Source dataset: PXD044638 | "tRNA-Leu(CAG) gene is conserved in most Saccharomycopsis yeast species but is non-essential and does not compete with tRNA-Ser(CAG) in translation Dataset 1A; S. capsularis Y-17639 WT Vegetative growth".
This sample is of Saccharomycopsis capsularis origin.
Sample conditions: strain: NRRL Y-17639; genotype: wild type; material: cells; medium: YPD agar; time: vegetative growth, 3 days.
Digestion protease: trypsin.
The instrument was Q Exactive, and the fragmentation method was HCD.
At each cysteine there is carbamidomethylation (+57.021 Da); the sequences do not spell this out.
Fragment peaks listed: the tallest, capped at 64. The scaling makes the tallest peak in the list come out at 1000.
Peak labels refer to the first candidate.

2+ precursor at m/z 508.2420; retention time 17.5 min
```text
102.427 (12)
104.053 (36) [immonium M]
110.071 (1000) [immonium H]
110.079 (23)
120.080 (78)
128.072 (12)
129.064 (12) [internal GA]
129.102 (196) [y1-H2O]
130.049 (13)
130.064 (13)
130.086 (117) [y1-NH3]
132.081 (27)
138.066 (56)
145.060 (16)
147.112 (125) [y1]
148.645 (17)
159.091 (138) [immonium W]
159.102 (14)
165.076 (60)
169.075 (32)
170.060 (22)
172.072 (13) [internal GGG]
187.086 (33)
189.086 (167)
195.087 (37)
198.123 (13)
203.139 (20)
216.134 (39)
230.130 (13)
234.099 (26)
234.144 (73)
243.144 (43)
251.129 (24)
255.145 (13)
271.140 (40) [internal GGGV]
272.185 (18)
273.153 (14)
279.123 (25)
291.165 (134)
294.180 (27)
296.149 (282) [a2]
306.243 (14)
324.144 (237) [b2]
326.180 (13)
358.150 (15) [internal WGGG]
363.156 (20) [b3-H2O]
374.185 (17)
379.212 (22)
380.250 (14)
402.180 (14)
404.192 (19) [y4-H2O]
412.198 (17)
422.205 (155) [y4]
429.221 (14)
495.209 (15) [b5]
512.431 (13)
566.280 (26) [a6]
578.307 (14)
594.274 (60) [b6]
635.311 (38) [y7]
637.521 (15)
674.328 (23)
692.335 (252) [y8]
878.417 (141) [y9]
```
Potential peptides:
  HWGGGVM[+15.9949]GAK, secure, 99%
PTMs: oxidation on M7 | Calculated mass: 1014.4705 Da | Mass error: -1.1 ppm | Bond coverage: 6 of 9 | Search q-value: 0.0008 | Protein match: 60S ribosomal protein L8 (DASC09_023730, A0AAV5QJU0) | Residues: 233-242 | Neutral mass: 1014.469 Da | Stretches of unproven order: M7-A9